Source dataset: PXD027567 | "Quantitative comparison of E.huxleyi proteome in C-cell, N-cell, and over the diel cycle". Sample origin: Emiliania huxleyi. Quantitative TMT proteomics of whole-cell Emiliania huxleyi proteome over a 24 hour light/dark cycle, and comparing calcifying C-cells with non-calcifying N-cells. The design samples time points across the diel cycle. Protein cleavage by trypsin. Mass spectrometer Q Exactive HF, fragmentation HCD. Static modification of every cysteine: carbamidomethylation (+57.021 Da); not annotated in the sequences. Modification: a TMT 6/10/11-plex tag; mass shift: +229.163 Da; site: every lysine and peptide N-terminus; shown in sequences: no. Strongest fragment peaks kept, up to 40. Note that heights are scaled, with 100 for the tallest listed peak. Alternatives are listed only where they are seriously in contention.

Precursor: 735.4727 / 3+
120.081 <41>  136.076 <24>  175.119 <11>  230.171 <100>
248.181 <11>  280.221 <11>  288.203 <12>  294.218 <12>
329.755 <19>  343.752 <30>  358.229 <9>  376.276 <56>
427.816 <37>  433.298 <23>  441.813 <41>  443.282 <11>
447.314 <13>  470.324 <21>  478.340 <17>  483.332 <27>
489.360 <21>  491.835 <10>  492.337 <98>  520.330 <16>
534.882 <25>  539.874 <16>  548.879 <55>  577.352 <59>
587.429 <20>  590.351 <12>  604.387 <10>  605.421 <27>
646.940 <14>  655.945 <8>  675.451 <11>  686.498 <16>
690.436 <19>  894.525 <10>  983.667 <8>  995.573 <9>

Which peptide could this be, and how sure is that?
KVPVTILTGFLGSGK
Estimated confidence: 99%

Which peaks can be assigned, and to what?
- 376.28: y1
- 433.30: y2
- 520.33: y3
- 577.35: y4
- 690.44: y5
- 894.53: y7
- 995.57: y8
- 587.43: b1
- 294.22: b1^2
- 686.50: b2
- 343.75: b2^2
- 441.81: b4^2
- 983.67: b5
- 492.34: b5^2
- 548.88: b6^2
- 605.42: b7^2
- 655.95: b8^2
- 483.33: b5-H2O^2
- 539.87: b6-H2O^2
- 646.94: b8-H2O^2
- 675.45: b9-H2O^2
- 120.08: immonium F
- 230.17: tag ion

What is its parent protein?
CobW C-terminal domain-containing protein (EMIHUDRAFT_419514, R1FCB9), residues 5 to 19; it is shared, with other genes numbering 1.